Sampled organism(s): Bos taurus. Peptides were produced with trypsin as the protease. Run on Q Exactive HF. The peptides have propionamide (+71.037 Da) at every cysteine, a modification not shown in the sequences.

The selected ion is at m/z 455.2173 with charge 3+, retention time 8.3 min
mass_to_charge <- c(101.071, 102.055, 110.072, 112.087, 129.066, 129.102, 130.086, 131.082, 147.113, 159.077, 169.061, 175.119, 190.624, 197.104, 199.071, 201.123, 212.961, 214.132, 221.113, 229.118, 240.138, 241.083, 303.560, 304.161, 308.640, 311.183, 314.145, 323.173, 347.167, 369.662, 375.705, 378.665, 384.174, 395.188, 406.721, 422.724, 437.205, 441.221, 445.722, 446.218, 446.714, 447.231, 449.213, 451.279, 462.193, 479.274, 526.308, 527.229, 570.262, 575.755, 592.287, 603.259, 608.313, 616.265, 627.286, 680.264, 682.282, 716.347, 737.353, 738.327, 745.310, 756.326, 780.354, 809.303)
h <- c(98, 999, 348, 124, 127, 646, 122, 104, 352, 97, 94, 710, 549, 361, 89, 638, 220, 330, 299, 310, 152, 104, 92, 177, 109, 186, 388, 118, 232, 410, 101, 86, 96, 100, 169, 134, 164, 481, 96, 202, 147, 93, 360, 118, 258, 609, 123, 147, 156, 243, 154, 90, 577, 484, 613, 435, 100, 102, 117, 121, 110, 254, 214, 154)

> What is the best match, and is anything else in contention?
GRPPAEEGEHER
Confidence in the match: 0.99
Alternative assignments: none

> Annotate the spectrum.
175.119 (y1), 304.161 (y2), 441.221 (y3), 221.113 (y3(2+)), 570.262 (y4), 627.286 (y5), 314.145 (y5(2+)), 756.326 (y6), 378.665 (y6(2+)), 527.229 (y9(2+)), 575.755 (y10(2+)), 384.174 (y10(3+)), 214.132 (b2), 311.183 (b3), 479.274 (b5), 240.138 (b5(2+)), 608.313 (b6), 737.353 (b7), 738.327 (y6-18), 369.662 (y6-18(2+)), 197.104 (b2-17), 451.279 (a5), 449.213 (parent-18(3+)), 395.188 (internal PPAE), 102.055 (imm. E), 110.072 (imm. H), 112.087 (imm. R-17)
Likely interfering peptide: VEAM(ox)DGDR/2 at m/z 454.69, with 229.118 (b2), 347.167 (y3), 462.193 (y4), 680.264 (y6), 809.303 (y7)